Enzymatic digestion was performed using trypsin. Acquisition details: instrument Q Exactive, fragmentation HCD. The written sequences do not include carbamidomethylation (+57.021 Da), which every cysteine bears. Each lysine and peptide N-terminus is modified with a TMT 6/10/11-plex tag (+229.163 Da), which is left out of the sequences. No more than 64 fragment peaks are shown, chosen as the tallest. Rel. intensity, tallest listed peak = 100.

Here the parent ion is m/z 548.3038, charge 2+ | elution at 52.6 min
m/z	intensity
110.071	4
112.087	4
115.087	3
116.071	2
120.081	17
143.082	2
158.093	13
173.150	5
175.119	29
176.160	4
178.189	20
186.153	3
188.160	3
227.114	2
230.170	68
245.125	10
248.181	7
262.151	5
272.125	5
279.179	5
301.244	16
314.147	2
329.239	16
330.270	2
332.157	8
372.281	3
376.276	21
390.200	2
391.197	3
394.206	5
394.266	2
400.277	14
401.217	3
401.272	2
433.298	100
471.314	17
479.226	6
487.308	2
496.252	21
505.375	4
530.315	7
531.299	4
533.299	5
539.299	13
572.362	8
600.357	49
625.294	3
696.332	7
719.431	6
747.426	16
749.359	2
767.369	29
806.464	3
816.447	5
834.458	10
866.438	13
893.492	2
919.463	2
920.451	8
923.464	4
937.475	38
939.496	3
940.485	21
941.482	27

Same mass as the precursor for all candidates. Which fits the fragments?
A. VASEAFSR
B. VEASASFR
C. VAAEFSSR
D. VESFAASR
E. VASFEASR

Answer: C (VAAEFSSR). Matches among the b and y ions: 8 for A, 3 for B, 12 for C, 5 for D and 8 for E.

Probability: 99%
Peak labels:
* 230.170 = whole tag
* 600.357 = b4
* 175.119 = y1
* 767.369 = y7
* 496.252 = y4
* 120.081 = imm. F
* 471.314 = b3
* 329.239 = b1
* 747.426 = b5
* 301.244 = a1
* 400.277 = b2
* 158.093 = y1-NH3
* 539.299 = parent-H2O++
* 245.125 = y2-NH3
* 834.458 = b6
* 332.157 = y3-NH3
* 572.362 = a4
* 696.332 = y6
* 479.226 = y4-NH3
* 719.431 = a5
* 272.125 = internal AAE
* 262.151 = y2
* 816.447 = b6-H2O
* 112.087 = imm. R-NH3
* 115.087 = internal AA-CO
* 806.464 = a6
* 372.281 = a2
* 625.294 = y5
* 749.359 = y7-H2O
* 143.082 = internal AA